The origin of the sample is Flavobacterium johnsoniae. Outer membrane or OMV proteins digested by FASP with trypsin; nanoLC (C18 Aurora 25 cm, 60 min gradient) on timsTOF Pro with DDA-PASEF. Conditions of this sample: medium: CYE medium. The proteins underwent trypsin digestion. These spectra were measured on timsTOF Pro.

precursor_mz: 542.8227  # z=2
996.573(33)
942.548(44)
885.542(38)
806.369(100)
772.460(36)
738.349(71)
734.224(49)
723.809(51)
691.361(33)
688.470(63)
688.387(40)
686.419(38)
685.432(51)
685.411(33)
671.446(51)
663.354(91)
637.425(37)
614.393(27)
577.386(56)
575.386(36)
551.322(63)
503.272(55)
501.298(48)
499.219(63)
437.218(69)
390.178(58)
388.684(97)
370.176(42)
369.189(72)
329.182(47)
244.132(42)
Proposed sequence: AQLSAIGSPIK, 90%
Mods: none
Monoisotopic mass: 1083.6288 Da
Mass error: +1.9 ppm
Share of listed intensity explained: 14%
Backbone bonds with an ion: 5 of 10
Observed mass: 1083.631 Da
Residues whose order the peaks leave open: A1-Q2, G7-K11
Ion assignments:
685.432 y7
501.298 y5
885.542 y9
772.460 y8
996.573 y10-NH3
614.393 y6